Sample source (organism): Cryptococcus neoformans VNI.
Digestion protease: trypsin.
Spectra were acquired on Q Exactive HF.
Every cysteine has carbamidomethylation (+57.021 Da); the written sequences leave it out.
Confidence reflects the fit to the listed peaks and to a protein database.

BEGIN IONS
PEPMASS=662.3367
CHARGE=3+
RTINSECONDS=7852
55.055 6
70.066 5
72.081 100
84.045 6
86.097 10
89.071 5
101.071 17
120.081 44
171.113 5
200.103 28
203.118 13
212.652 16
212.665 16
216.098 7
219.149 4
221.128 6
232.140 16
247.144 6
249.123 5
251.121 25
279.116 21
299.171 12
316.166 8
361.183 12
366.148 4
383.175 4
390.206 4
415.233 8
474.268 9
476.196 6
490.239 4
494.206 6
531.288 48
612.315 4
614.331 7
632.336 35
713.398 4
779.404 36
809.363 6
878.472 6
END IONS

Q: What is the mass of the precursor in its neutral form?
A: The neutral mass is 1983.988 Da, from (m/z − 1.00728) × 3.

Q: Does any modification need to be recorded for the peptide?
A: No, none to report.

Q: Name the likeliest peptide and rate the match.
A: FMSQPFAVAQVFTGIEGR - 99%

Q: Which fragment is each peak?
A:
ion	m/z
imm V	72.081
y_5	531.288
imm F	120.081
y_7	779.404
y_6	632.336
internal AQ	200.103
a_2	251.121
b_2	279.116
imm Q	101.071
y_2	232.140
y_3	361.183
internal VAQ	299.171
imm L/I	86.097
y_4	474.268
internal PFAV	415.233
internal PFA	316.166
y_6-H2O	614.331
internal SQ	216.098
b_4	494.206
b_7	809.363
y_8	878.472
imm E-H2O	84.045
internal VF	247.144
internal FT-CO	221.128
b_4-H2O	476.196
internal FT	249.123
imm P	70.066
internal AV	171.113
b_3	366.148
y_7^2	390.206
internal VF-CO	219.149

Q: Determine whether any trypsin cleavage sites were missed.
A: Zero.

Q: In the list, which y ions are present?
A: y2, y3, y4, y5, y6, y7 and y8.

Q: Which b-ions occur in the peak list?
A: b2, b3, b4 and b7.

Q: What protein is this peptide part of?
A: ATP synthase subunit beta (CNAG_05918, J9VPP7), residues 481 to 498.